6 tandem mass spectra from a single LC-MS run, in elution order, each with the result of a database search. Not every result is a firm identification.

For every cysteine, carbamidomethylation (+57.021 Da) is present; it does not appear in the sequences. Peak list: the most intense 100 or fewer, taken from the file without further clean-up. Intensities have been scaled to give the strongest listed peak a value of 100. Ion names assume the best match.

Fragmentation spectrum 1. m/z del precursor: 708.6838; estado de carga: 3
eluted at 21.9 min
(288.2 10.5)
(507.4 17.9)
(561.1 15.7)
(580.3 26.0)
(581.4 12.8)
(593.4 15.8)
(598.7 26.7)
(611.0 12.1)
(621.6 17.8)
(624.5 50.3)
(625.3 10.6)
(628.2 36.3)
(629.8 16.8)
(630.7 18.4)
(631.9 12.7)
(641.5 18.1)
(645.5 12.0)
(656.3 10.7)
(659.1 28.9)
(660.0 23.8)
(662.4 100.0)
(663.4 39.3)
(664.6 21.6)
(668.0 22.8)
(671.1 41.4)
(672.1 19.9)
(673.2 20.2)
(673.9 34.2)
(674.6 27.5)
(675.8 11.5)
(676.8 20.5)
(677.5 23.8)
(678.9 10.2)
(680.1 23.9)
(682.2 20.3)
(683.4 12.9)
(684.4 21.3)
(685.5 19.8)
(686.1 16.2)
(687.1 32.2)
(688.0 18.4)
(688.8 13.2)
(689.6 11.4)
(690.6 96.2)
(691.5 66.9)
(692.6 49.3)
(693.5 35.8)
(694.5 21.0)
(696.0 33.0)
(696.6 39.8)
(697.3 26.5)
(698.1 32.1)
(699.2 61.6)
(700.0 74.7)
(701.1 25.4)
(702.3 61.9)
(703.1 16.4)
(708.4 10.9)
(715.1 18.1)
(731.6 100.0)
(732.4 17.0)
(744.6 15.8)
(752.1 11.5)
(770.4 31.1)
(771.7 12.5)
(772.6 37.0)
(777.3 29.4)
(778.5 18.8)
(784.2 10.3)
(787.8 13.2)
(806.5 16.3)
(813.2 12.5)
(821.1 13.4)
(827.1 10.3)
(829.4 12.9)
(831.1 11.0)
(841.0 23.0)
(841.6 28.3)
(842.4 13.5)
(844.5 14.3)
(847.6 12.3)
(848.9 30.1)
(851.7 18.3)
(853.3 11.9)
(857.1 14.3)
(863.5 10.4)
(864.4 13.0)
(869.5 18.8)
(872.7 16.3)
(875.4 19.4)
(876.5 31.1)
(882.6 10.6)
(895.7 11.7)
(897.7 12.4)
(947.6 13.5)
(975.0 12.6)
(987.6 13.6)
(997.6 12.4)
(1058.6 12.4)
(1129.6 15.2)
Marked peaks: 662.4 y5, 777.3 y6 +D, 876.5 y7 +V, 507.4 y8(2+) +H, 628.2 y10(2+) +KL, 772.6 y12(2+) +CE, 841.0 y13(2+) +H, 897.7 y14(2+) +L, 671.1 y16(3+) +SE, 580.3 b5, 869.5 b7 +CE, 997.6 b8 +K, 624.5 b10(2+) +LH, 673.9 b11(2+) +V, 731.6 b12(2+) +D, 844.5 b14(2+) +PE, 975.0 b16(2+) +NF, 702.3 parent-H2O(3+), 581.4 b5 M+1, 663.4 y5 M+1, 778.5 y6 M+1
First choice: LSELHCEKLHVDPENFR as its M+1 isotope - very high, 99%
Formula: C92H143N27O29S
Bond coverage: 12 of 16
Order not fixed by the main ion series: S2-E3, C6-E7, P13-E14, N15-F16

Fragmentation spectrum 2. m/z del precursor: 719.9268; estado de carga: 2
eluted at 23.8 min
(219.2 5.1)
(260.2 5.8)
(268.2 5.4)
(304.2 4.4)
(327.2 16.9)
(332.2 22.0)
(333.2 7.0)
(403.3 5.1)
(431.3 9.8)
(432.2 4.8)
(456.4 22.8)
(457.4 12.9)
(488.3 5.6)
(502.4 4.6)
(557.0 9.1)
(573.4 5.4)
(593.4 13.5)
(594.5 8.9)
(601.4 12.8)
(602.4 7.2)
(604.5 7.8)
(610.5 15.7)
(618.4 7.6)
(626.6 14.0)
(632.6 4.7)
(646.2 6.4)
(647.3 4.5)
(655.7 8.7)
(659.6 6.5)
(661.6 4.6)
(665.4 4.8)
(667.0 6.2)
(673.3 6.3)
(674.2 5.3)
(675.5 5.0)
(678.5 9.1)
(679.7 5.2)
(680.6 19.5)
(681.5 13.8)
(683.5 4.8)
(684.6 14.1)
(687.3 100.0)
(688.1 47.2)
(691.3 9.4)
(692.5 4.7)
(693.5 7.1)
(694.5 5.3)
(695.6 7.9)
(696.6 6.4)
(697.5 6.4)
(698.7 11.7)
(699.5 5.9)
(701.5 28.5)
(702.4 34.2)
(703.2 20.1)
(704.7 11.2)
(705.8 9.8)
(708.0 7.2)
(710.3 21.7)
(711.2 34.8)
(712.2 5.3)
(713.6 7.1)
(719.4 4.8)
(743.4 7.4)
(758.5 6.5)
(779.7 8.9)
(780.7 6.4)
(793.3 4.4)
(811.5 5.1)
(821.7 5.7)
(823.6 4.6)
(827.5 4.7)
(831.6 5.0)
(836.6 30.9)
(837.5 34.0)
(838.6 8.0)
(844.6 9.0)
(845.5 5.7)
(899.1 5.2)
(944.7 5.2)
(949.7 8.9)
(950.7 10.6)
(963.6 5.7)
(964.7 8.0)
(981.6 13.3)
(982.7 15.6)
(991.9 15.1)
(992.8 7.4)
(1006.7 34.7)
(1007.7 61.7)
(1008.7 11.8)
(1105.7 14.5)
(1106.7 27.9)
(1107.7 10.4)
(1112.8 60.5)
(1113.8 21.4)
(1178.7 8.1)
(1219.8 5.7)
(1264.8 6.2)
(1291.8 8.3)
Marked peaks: 260.2 y2 +LK, 456.4 y4 +PV, 593.4 y5 +H, 680.6 y6 +S, 836.6 y8 +GV, 949.7 y9 +L, 1006.7 y10 +G, 1105.7 y11 +V, 219.2 b2 +M(ox)A, 332.2 b3 +L, 431.3 b4 +V, 488.3 b5 +G, 601.4 b6 +L, 844.6 b9 +GVS, 981.6 b10 +H, 963.6 b10-H2O, 304.2 a3, 403.3 a4, 573.4 a6, 710.3 parent-H2O(2+), 845.5 b9 M+1
First choice: M(ox)ALVGLGVSHPVLK as its M+2 isotope - high, 90%
Formula: C65H113N17O17S
Bond coverage: 9 of 13
Order not fixed by the main ion series: M1-A2, G7-V8, P11-V12, L13-K14

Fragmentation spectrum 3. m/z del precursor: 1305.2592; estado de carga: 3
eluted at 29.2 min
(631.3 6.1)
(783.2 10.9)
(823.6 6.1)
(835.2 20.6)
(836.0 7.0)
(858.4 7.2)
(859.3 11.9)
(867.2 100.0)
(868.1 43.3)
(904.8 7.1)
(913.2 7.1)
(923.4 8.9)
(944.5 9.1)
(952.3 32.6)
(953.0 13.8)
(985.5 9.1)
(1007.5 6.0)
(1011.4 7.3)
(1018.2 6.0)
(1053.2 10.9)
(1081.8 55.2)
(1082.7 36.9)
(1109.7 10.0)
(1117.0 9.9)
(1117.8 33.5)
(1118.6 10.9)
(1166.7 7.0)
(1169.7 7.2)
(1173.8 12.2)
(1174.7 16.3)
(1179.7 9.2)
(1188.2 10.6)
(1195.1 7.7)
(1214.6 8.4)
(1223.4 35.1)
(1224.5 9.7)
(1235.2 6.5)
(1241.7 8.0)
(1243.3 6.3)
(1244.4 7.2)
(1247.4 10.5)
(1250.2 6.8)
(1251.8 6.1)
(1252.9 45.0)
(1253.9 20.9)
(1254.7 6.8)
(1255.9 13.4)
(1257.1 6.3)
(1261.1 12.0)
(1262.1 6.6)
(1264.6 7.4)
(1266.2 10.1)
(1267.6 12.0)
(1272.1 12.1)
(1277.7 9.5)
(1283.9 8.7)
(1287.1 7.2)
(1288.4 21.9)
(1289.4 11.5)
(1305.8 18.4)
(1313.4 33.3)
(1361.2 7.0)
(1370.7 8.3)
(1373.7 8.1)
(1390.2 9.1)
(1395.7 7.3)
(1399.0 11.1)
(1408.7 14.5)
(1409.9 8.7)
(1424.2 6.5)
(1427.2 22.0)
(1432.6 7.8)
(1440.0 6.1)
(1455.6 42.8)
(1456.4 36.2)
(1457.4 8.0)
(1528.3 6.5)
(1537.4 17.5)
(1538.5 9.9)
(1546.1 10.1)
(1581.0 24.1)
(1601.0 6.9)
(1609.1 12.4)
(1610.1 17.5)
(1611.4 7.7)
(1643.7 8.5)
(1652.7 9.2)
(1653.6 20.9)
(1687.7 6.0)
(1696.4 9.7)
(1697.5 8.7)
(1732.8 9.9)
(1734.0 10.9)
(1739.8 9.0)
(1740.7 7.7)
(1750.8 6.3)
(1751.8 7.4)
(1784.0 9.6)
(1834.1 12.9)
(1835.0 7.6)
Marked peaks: 631.3 y5, 1007.5 y8 +TM(ox)Q, 1264.6 y10 +KE, 1117.8 y21(2+), 1252.9 y24(2+) +GTL, 1399.0 y27(2+) +GYA, 1427.2 y28(2+) +G, 1455.6 y29(2+) +G, 1537.4 y30(2+) +Y, 1581.0 y31(2+) +S, 1696.4 y34(2+) +SSG, 1739.8 y35(2+) +S, 1834.1 y37(2+) +TS, 1223.4 y37(3+), 1408.7 b15, 1750.8 b19, 904.8 b20(2+) +G, 1528.3 y30-H2O(2+), 985.5 b10-H2O, 867.2 b19-H2O(2+), 1251.8 b28-H2O(2+), 1081.8 b24-H2O(2+) or y20(2+), 1174.7 b13 or b26(2+), 1409.9 b15 M+1, 1751.8 b19 M+1
First choice: FVTSSSSGSYGGGYAGTLAGSDGLPAGN(deam)EKETM(ox)QNLNDR as its M+1 isotope - high, 85%
Formula: C162H250N46O65S
Bond coverage: 15 of 38
Order not fixed by the main ion series: F1-V2, T3-S4, S6-G8, G13-A15, G16-L18, S21-E29, K30-E31, T32-Q34, N35-R39

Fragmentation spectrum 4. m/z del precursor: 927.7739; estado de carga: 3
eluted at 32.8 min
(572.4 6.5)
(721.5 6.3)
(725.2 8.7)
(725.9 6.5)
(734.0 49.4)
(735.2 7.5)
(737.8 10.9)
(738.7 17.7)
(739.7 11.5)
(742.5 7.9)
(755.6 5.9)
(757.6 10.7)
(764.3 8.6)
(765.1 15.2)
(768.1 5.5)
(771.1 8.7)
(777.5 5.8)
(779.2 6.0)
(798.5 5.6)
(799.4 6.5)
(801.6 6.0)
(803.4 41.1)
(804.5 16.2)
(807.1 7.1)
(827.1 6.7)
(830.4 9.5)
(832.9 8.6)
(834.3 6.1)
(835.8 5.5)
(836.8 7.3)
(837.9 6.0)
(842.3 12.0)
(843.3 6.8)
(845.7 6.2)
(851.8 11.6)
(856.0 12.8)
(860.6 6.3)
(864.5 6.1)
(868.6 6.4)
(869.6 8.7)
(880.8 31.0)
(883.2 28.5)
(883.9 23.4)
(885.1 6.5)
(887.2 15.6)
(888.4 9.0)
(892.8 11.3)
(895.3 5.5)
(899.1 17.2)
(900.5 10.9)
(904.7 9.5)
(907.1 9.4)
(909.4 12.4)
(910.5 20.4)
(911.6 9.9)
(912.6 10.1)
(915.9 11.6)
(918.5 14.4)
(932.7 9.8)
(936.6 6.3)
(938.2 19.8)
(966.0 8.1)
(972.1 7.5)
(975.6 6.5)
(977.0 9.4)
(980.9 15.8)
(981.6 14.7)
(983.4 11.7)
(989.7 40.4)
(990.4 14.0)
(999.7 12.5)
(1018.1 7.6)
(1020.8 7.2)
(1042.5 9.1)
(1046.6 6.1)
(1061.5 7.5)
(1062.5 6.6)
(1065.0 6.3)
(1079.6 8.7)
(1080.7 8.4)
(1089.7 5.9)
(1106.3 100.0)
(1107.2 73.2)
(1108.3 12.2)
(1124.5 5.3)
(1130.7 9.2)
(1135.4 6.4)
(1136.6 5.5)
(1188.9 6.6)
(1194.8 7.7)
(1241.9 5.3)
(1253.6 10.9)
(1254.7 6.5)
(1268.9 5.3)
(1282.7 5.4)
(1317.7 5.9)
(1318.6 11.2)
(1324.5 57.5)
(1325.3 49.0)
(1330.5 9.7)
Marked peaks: nothing assigned
First choice: not identified

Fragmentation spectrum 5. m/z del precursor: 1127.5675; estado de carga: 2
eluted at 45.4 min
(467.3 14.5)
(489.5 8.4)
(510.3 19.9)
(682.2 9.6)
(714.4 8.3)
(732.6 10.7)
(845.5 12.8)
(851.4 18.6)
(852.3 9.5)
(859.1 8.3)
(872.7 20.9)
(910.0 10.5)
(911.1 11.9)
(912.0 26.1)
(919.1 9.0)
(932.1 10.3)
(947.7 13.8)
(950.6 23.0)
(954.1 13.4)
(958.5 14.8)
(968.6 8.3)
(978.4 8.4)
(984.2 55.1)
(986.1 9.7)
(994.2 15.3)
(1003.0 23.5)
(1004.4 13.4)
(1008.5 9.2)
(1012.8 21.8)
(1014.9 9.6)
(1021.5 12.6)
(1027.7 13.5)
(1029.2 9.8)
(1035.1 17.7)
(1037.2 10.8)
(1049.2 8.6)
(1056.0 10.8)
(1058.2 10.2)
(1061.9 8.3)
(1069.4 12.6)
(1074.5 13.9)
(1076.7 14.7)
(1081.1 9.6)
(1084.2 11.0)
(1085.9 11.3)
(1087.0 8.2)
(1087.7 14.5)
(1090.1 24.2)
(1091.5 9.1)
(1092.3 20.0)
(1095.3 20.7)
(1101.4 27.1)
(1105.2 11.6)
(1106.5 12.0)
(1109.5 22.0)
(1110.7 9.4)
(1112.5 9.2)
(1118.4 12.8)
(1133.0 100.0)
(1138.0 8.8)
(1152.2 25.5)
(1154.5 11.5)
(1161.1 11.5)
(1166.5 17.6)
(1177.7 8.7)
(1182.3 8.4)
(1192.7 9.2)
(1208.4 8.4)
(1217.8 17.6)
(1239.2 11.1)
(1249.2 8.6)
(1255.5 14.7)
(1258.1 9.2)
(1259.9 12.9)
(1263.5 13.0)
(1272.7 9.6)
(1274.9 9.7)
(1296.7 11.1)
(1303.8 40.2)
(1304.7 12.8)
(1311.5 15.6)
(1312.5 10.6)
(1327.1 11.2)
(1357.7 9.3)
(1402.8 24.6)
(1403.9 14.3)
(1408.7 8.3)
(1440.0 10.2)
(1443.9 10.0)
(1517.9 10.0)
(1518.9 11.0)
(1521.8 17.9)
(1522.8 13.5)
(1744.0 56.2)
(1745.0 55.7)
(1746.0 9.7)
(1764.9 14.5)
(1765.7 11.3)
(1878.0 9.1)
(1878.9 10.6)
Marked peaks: 732.6 y6, 845.5 y7 +I, 958.5 y8 +L, 1087.7 y9 +E, 1303.8 y11 +SE, 1402.8 y12 +V, 1517.9 y13 +D, 1744.0 y15 +PE, 872.7 y15(2+), 954.1 y16(2+) +Y, 1027.7 y17(2+) +F, 510.3 b4, 851.4 b7 +PED, 950.6 b8 +V, 1166.5 b10 +SE, 1408.7 b12 +EL, 1521.8 b13 +I, 1764.9 b15 +QD, 1878.0 b16 +I, 714.4 y6-H2O, 852.3 b7 M+1, 1304.7 y11 M+1, 1403.9 y12 M+1, 1518.9 y13 M+1, 1522.8 b13 M+1, 1745.0 y15 M+1, 1765.7 b15 M+1, 1878.9 b16 M+1
First choice: AKFYPEDVSEELIQDITQK as its M+1 isotope - very high, 99%
Formula: C101H157N23O35
Bond coverage: 12 of 18
Order not fixed by the main ion series: A1-K2, P5-E6, S9-E10, Q14-D15, T17-K19

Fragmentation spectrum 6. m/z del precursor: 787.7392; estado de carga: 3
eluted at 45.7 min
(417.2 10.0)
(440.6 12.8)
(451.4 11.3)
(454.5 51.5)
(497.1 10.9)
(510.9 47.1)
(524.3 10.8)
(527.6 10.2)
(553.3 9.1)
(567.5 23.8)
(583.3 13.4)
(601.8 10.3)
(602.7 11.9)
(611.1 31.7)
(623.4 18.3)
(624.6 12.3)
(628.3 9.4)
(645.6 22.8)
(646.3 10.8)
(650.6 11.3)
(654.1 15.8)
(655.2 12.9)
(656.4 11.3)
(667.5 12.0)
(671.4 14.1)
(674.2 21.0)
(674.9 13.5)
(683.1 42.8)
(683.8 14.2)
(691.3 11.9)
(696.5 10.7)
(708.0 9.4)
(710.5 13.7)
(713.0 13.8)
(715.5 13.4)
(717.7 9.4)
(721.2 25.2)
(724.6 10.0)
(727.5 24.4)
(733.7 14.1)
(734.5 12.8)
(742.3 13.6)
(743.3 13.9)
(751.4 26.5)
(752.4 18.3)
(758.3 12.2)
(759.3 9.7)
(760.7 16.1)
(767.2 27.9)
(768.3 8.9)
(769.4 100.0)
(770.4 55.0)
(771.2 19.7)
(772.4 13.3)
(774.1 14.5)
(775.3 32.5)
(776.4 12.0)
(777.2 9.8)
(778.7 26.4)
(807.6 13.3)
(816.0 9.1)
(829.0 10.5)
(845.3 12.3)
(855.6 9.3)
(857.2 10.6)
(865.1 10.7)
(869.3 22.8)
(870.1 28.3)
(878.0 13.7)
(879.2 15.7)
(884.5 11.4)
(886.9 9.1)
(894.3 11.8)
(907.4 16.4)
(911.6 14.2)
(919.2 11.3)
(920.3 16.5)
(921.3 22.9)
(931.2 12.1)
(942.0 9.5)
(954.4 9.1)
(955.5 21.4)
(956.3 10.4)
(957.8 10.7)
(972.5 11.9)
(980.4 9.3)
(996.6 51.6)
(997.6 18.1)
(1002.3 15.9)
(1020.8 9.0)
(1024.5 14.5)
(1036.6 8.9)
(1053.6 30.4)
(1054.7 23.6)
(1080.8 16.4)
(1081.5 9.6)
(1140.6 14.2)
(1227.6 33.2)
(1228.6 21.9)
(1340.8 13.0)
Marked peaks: 524.3 y4, 671.4 y5 +F, 996.6 y8 +PDL, 1053.6 y9 +G, 1140.6 y10 +S, 1227.6 y11 +S, 1340.8 y12 +L, 727.5 y13(2+) +I, 955.5 y17(2+), 1080.8 y19(2+) +LH, 451.4 b4, 623.4 b6 +GD, 907.4 b8 +FH, 454.5 b8(2+), 510.9 b9(2+) +I, 567.5 b10(2+) +L, 611.1 b11(2+) +S, 683.1 b13(2+) +SG, 919.2 b17(2+), 997.6 y8 M+1, 1054.7 y9 M+1, 1228.6 y11 M+1
First choice: SLLHGDFHILSSGPDLFSYVR as its M+1 isotope - very high, 99%
Formula: C109H162N28O31
Bond coverage: 11 of 20
Order not fixed by the main ion series: S1-L2, L3-H4, G5-D6, F7-H8, P14-L16, S18-R21

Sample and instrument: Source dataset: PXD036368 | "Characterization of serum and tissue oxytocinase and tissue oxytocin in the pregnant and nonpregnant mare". The sample was sourced from Equus caballus. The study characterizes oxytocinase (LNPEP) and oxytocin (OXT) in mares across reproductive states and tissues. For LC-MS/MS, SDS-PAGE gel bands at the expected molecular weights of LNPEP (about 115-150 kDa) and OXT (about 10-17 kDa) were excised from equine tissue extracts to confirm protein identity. The proteins were cleaved with trypsin. MS/MS acquired on Orbitrap Fusion. Expect fragment mass errors of up to 0.5 m/z.